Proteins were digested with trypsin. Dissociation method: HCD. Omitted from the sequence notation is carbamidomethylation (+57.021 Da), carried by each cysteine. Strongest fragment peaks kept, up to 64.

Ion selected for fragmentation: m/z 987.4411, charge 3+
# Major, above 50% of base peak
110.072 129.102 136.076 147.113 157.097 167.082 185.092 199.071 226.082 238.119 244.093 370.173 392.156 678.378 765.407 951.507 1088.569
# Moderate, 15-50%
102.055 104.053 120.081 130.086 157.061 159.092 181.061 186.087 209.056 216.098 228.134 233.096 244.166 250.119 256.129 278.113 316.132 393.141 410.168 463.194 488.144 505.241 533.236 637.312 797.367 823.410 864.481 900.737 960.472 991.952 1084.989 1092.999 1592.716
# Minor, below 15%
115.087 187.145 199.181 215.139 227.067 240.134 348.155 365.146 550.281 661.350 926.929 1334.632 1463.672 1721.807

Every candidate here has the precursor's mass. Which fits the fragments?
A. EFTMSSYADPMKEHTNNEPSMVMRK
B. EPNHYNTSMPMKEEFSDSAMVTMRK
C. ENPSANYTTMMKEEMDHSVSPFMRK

The answer is C. Match counts for b and y ions: 1 for A, 2 for B and 12 for C.

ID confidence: 0.99
Fragment matches: 102.055 is a1, 104.053 is imm(M), 110.072 is imm(H), 120.081 is imm(F), 129.102 is y1-H2O, 130.086 is y1-NH3, 136.076 is imm(Y), 147.113 is y1, 157.097 is internal PS-CO, 167.082 is internal PS-H2O, 185.092 is internal PS, 186.087 is internal AN, 216.098 is a2, 226.082 is b2-H2O, 227.067 is b2-NH3, 233.096 is internal TM, 238.119 is internal PSA-H2O, 244.093 is b2, 250.119 is internal NY-CO, 256.129 is internal PSA, 278.113 is internal NY, 370.173 is internal NPSA, 410.168 is b4-H2O, 533.236 is internal PSANY, 661.350 is y5-NH3, 678.378 is y5, 765.407 is y6, 864.481 is y7, 951.507 is y8, 991.952 is y16 2+, 1088.569 is y9, 1092.999 is y18 2+, 1334.632 is y11, 1463.672 is y12, 1592.716 is y13